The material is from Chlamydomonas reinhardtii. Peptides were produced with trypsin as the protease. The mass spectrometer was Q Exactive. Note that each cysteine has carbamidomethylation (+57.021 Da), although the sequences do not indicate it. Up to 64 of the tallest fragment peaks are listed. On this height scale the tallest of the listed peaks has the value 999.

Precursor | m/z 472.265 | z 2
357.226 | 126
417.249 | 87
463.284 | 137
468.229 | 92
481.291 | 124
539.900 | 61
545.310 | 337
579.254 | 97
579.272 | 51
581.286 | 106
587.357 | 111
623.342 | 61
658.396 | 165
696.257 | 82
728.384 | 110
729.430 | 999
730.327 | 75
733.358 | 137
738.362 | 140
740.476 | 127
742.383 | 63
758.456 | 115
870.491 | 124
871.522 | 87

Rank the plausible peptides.
DVALQELR [98%]

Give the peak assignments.
729.430 (y6); 545.310 (y4); 658.396 (y5); 417.249 (y3)